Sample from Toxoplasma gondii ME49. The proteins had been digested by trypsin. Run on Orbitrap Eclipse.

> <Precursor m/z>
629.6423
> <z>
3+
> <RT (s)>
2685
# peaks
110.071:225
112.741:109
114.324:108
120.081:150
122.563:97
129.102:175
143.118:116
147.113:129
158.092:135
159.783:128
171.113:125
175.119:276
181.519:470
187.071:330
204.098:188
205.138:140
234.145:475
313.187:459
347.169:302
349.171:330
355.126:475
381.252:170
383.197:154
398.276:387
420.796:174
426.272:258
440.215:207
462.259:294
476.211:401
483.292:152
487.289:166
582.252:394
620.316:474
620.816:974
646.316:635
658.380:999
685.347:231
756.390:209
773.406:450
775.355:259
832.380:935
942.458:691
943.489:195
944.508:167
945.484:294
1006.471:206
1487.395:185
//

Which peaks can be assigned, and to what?
y1 = 175.12; y3 = 347.17; y4 = 476.21; y6 = 646.32; y7 = 775.36; y8 = 832.38; b6 = 685.35; b7 = 756.39; b9 = 942.46; y1-NH3 = 158.09

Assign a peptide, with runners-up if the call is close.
{"KAEVEQAGELGEGLEGDR": "secure, 99%"}

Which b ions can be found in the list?
b6, b7 and b9.

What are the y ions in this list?
y1, y3, y4, y6, y7 and y8.

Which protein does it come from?
Nucleolar complex-associated protein 3 N-terminal domain-containing protein (TGME49_218070, A0A125YPZ6), residues 1231 to 1248.

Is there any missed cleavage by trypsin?
1, after K1.